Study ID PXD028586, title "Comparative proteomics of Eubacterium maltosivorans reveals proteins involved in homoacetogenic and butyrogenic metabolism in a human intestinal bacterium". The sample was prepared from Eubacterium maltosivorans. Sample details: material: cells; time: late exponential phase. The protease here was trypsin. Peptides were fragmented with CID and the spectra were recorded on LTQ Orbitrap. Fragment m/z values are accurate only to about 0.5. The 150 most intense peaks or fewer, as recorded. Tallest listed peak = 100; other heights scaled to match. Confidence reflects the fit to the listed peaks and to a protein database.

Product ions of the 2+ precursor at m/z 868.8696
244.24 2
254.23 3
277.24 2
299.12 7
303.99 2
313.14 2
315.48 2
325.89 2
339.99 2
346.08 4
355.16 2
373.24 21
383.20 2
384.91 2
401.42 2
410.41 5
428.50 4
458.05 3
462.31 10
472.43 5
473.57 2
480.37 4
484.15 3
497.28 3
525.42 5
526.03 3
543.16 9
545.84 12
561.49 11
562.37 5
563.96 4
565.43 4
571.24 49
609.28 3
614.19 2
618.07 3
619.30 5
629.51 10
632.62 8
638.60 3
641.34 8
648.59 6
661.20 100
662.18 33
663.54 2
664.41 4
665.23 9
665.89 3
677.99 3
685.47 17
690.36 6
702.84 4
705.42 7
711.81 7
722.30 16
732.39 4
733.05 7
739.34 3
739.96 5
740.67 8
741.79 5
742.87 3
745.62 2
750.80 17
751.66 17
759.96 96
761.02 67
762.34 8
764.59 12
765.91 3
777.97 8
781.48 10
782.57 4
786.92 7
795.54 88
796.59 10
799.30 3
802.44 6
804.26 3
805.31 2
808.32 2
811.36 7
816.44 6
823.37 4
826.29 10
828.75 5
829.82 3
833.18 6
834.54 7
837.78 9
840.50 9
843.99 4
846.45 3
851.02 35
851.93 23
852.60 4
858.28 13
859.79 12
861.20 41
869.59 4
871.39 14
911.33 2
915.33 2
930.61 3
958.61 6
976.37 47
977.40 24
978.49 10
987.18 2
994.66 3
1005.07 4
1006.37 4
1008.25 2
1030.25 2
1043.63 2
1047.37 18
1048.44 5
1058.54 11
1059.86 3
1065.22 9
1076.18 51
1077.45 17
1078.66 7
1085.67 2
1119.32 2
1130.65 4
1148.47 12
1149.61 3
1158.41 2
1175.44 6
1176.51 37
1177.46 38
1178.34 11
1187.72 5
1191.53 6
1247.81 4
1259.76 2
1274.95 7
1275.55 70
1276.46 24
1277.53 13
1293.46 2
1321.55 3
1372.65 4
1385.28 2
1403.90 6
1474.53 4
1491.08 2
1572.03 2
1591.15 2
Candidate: MEREN[Deamidated]AEDAEVKDAE
Assignment confidence: firm
Mods: deamidation on N5
Formula: C68H109N19O32S
Explained intensity: 46%
Cleavages seen: 10 of 14
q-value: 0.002
Protein match: Aspartyl beta-hydroxylase (CPZ25_014835, A0A4P9CAE0)
Position in protein: 101-115
Protein's organism: Eubacterium maltosivorans
Measured neutral mass: 1735.725 Da
Order not fixed by the main ion series: M1-E4, K12-D13
Annotation: 462.31: y_4, 561.49: y_5, 690.36: y_6, 1076.18: y_10, 1191.53: y_11, 661.20: b_5, 732.39: b_6, 861.20: b_7, 976.37: b_8, 1047.37: b_9, 1176.51: b_10, 1275.55: b_11, 759.96: b_13^2, 795.54: b_14^2, 543.16: y_5-H2O, 858.28: y_8-H2O, 1058.54: y_10-H2O, 1030.25: b_9-NH3, 1158.41: b_10-H2O, 1148.47: a_10, 859.79: parent-H2O^2, 562.37: y_5 isotope, 662.18: b_5 isotope, 977.40: b_8 isotope, 1048.44: b_9 isotope, 1276.46: b_11 isotope